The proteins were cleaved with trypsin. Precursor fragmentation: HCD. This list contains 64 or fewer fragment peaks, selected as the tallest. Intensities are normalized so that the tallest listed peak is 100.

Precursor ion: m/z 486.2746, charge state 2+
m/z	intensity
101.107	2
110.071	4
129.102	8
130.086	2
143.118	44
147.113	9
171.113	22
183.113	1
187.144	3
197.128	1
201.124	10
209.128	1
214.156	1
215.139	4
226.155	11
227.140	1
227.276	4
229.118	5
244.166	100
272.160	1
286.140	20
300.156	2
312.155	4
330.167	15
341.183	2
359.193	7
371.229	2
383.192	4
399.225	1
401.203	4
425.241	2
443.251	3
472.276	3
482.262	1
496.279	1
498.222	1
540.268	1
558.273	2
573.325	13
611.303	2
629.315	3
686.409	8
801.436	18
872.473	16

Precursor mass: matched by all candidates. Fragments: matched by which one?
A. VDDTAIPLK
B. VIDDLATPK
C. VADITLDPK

Selected: C, VADITLDPK.

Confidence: very high
Identified fragments: 101.107 = imm. K; 129.102 = y1-H2O; 130.086 = y1-NH3; 143.118 = a2; 147.113 = y1; 171.113 = b2; 187.144 = internal IT-CO; 197.128 = internal IT-H2O; 201.124 = internal DI-CO; 215.139 = internal IT; 226.155 = y2-H2O; 227.140 = y2-NH3; 229.118 = internal DI; 244.166 = y2; 286.140 = b3; 300.156 = internal ADI; 312.155 = internal DIT-H2O; 330.167 = internal DIT; 341.183 = y3-H2O; 359.193 = y3; 371.229 = a4; 399.225 = b4; 401.203 = internal ADIT; 443.251 = internal DITL; 472.276 = y4; 482.262 = b5-H2O; 573.325 = y5; 686.409 = y6; 801.436 = y7; 872.473 = y8